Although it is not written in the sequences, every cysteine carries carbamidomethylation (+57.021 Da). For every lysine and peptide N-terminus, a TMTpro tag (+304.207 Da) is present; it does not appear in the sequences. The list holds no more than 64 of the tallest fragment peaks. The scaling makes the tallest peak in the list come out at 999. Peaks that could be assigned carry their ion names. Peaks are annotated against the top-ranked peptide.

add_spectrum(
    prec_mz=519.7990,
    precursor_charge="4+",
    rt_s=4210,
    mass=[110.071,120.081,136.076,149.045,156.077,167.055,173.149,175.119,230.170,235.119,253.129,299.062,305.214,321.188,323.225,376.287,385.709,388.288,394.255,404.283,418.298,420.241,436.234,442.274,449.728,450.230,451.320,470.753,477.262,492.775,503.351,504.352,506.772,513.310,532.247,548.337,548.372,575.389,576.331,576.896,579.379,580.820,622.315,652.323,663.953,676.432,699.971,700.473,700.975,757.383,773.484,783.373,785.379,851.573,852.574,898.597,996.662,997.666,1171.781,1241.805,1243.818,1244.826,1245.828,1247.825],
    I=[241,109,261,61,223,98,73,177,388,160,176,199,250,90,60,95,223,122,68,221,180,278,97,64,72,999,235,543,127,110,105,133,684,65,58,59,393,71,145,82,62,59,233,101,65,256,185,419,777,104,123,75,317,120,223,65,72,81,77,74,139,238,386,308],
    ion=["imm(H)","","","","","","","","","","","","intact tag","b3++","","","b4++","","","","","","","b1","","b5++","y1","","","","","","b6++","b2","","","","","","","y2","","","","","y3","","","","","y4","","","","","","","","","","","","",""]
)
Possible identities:
1) HAQEELPPPPPQK: 99%
PTMs: only the fixed ones | Monoisotopic mass: 2075.1661 Da | Precursor error: +0.4 ppm | Explained intensity: 27% | Source protein: Dystrophin (DMD, P11532) | Observed mass: 2075.167 Da

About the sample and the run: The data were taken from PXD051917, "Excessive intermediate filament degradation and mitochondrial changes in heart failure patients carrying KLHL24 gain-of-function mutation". Organism of origin: Homo sapiens. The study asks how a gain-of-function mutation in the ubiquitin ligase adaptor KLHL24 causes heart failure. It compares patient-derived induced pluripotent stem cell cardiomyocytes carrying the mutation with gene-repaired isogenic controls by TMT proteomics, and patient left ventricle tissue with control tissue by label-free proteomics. Enzyme: trypsin. Precursors were fragmented using HCD; instrument: Orbitrap Exploris 480.